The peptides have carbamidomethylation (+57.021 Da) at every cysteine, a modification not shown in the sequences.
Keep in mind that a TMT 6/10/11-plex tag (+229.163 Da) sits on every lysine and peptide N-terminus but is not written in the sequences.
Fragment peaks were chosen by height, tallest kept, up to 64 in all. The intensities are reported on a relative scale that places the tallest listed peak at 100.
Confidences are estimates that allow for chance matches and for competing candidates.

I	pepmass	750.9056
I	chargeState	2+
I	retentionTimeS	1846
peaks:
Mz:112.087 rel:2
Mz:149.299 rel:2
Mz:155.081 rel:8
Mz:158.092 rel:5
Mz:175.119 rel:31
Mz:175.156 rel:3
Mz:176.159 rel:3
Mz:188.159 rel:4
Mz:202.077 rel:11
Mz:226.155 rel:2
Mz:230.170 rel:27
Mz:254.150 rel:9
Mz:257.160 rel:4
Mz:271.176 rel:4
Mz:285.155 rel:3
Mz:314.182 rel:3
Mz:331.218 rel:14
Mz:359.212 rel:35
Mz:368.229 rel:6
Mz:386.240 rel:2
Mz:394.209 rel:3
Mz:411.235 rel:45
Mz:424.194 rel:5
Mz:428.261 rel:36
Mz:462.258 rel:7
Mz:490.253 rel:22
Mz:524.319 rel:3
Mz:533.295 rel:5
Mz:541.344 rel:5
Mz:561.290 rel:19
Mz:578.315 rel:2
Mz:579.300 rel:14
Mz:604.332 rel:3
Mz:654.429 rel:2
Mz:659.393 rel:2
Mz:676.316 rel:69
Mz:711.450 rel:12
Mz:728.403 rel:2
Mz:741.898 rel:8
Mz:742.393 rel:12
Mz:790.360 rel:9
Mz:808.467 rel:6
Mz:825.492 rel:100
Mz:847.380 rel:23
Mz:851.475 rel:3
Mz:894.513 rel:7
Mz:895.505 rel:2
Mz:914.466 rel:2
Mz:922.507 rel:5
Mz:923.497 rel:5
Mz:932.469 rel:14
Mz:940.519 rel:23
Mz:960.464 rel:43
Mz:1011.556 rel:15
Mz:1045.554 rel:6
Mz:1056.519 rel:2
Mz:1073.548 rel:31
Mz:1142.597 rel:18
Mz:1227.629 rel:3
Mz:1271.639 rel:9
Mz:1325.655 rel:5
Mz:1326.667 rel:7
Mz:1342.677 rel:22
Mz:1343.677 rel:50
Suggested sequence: EMAN(deam)NGLIPGVR (prob. 99%)
Modified residues: deamidation on N4 | Formula: C61[13C]4H110N17[15N]O20S | Calculated monoisotopic mass: 1499.7969 Da | Backbone bonds with an ion: 10 of 11 | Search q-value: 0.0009 | Order not shown by the fragments: P9-G10
Fragment assignments: 175.119 -> y1+; 428.261 -> y4+; 541.344 -> y5+; 654.429 -> y6+; 711.450 -> y7+; 825.492 -> y8+; 940.519 -> y9+; 1011.556 -> y10+; 1142.597 -> y11+; 359.212 -> b1+; 490.253 -> b2+; 561.290 -> b3+; 676.316 -> b4+; 790.360 -> b5+; 847.380 -> b6+; 960.464 -> b7+; 1073.548 -> b8+; 1227.629 -> b10+; 158.092 -> y1-NH3+; 257.160 -> y2-NH3+; 314.182 -> y3-NH3+; 411.235 -> y4-NH3+; 524.319 -> y5-NH3+; 808.467 -> y8-NH3+; 923.497 -> y9-NH3+; 1056.519 -> b8-NH3+; 331.218 -> a1+; 462.258 -> a2+; 533.295 -> a3+; 932.469 -> a7+; 1045.554 -> a8+; 741.898 -> p-H2O++; 742.393 -> p-NH3++; 155.081 -> int PG; 254.150 -> int PGV; 285.155 -> int NGL; 112.087 -> R-NH3 immonium; 230.170 -> cleaved tag

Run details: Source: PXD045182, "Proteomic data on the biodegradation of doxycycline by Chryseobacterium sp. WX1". The material is from Chryseobacterium sp. P567. Sample conditions: strain: WX1; material: cells; time: 24 h; medium: doxycycline degradation medium. Proteins were proteolysed with trypsin. Spectra were acquired by HCD fragmentation; the instrument was Orbitrap Exploris 480.